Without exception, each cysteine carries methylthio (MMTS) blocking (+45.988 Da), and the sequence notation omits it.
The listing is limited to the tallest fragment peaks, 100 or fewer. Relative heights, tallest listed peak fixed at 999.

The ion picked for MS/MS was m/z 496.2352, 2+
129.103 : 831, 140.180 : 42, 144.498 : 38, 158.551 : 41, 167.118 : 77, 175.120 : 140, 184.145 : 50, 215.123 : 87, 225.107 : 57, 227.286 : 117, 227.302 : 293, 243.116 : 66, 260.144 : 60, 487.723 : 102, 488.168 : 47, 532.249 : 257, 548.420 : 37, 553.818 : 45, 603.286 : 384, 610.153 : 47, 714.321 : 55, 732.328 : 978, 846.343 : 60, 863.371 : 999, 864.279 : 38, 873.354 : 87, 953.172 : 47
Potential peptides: {"KMEAGGNER": 0.99}
PTMs: none; Calculated mass: 990.4553 Da; Precursor error: +0.6 ppm; Backbone bonds with an ion: 5 of 8; Residues whose order the peaks leave open: G5-E8
Assignments: 175.120 [y1] | 243.116 [b2-NH3] | 260.144 [b2] | 487.723 [p-NH3++] | 532.249 [y5] | 603.286 [y6] | 714.321 [y7-H2O] | 732.328 [y7] | 846.343 [y8-NH3] | 863.371 [y8]

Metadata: Sample: Arabidopsis thaliana. Experimental condition: strain: Col-0; material: seedlings, 7-day-old; extract: streptavidin pull-down of biotinylated proteins, on-bead trypsin digest. The digest was prepared with trypsin. Fragmentation was carried out by HCD, with Orbitrap Exploris 480 as the instrument.